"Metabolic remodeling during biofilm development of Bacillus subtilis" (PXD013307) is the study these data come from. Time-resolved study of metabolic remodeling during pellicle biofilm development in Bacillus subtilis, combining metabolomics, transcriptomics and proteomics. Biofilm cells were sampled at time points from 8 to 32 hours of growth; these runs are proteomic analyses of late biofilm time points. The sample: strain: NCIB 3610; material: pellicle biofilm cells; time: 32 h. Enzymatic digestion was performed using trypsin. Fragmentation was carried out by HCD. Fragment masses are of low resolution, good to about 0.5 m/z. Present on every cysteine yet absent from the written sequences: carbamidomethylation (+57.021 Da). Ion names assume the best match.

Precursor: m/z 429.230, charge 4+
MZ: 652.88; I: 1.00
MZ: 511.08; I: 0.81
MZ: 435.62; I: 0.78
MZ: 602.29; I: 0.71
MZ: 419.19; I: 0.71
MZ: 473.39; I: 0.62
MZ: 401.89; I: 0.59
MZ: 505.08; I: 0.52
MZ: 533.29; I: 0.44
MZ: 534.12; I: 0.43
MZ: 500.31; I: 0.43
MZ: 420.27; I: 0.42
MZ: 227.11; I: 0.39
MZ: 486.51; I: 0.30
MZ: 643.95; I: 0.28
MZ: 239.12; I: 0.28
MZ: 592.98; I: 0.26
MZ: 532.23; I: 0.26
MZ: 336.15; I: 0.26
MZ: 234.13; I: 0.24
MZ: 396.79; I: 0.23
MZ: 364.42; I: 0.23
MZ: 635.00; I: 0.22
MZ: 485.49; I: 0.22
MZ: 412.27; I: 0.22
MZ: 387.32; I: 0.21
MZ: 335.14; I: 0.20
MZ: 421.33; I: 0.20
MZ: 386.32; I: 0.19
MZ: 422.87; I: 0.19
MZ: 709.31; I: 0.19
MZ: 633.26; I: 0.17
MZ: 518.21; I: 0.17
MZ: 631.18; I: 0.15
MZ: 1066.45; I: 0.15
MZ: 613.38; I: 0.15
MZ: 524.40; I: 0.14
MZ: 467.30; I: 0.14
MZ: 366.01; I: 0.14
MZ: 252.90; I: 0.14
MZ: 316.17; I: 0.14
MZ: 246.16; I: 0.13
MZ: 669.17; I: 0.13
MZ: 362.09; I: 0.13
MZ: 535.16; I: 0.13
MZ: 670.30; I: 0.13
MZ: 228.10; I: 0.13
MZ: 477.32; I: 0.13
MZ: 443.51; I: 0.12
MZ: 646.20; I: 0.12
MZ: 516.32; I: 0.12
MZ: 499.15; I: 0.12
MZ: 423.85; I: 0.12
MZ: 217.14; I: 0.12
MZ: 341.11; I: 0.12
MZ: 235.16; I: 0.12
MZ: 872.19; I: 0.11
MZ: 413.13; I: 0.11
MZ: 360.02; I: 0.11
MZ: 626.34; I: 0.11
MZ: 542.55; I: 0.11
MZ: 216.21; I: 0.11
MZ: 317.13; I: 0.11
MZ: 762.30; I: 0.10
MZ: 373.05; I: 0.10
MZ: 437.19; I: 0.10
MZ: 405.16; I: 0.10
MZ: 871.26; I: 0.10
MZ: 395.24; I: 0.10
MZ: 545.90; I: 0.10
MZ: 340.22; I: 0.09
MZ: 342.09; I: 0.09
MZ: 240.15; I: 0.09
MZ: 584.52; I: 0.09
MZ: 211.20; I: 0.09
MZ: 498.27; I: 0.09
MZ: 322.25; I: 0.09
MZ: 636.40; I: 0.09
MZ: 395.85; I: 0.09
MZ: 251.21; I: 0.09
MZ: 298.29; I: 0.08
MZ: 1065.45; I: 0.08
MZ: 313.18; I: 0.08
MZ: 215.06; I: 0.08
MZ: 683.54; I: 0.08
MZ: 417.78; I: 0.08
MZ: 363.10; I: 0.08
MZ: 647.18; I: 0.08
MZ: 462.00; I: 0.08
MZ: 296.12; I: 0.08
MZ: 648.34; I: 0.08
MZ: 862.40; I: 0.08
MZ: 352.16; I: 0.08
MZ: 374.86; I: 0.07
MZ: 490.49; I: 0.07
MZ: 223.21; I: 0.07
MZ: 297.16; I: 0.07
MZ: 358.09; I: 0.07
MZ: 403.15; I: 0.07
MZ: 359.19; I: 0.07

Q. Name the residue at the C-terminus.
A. It is lysine (K).

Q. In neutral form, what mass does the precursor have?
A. Applying (m/z − 1.00728) × 4 yields 1712.891 Da.

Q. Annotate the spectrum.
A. y2 (234.13) | y4 (362.09) | y5 (419.19) | y6 (532.23) | y7 (669.17) | y9 (871.26) | y10++ (505.08) | y11 (1065.45) | y11++ (533.29) | y12+++ (401.89) | b3 (298.29)

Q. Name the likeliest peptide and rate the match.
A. AILLTHGHSDHIGGASK (confidence 0.99)

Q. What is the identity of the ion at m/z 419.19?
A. The peak at m/z 419.19 is y5: the last 5 residues (GGASK), charge 1+.

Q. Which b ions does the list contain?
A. b3.

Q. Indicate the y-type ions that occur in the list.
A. y2, y4, y5, y6, y7, y9, y10, y11 and y12.

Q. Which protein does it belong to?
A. Probable metallo-hydrolase YybB (yybB, P37502), residues 62 to 78.